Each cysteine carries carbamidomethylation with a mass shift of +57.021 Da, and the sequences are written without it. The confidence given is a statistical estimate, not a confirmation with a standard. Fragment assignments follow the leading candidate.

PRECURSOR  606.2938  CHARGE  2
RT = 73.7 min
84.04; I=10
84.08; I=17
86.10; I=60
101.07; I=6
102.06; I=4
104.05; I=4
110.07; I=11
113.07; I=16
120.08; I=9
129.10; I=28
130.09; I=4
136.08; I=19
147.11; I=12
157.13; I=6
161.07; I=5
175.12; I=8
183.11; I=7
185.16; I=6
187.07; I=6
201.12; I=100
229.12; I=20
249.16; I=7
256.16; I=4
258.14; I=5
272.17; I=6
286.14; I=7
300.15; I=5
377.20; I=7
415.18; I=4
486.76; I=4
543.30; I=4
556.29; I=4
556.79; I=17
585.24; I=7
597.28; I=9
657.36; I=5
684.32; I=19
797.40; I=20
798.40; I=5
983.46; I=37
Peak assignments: 201.12 a2, 86.10 imm(L/I), 983.46 y9, 129.10 y1-H2O, 229.12 b2, 797.40 y7, 684.32 y6, 136.08 imm(Y), 84.08 imm(K-NH3), 147.11 y1, 84.04 imm(E-H2O), 597.28 y5, 377.20 y3, 286.14 b3, 187.07 int(GE), 300.15 int(IGE), 258.14 a3, 102.06 imm(E), 415.18 b4, 130.09 y1-NH3
Matches:
#1 DIGELSGYTEK (confidence 0.99)
Modifications: none
Calculated mass: 1210.5717 Da
Precursor mass error: +1.1 ppm
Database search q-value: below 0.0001
From protein: Proton/glutamate symport protein (BATR1942_19815, A0ABM5M416)
Residues: 110-120
Taxon: Bacillus atrophaeus
Measured neutral mass: 1210.573 Da

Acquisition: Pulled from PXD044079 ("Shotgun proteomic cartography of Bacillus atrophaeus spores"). Organism of origin: Bacillus atrophaeus ATCC 9372. The peptides result from digestion with trypsin. Which instrument? Q Exactive HF.